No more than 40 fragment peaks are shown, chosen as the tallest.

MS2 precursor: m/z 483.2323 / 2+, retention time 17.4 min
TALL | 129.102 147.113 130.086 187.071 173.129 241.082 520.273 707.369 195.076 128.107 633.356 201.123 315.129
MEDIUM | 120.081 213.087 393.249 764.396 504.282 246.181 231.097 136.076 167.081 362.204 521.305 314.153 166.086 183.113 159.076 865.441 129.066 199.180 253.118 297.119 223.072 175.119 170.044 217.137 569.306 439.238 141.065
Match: EEGEQFVK (very strong)
Modifications: none | Molecular formula: C42H64N10O16 | Precursor error: -0.1 ppm | Bonds covered: 5 of 7 | Specificity: one end was not made by the enzyme | Order not shown by the fragments: G3-E4
Ions assigned: imm F at 120.081 | y1-18 at 129.102 | y1-17 at 130.086 | y1 at 147.113 | a2 at 231.097 | b2-18 at 241.082 | y2 at 246.181 | int. GEQ-18 at 297.119 | int. GEQ at 315.129 | y3 at 393.249 | y4-17 at 504.282 | y4 at 521.305 | y6 at 707.369

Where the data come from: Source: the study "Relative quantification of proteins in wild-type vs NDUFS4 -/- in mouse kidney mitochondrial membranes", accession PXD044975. Source species: Mus musculus. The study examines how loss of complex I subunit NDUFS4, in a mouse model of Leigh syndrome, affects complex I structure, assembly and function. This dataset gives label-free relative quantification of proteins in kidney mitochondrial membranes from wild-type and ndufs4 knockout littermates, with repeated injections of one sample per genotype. Recorded for this sample: material: kidney mitochondrial membranes; genotype: wild type; health: healthy; time: age 4-5 weeks. Enzyme: trypsin. Spectra from Q Exactive HF, fragmentation method HCD.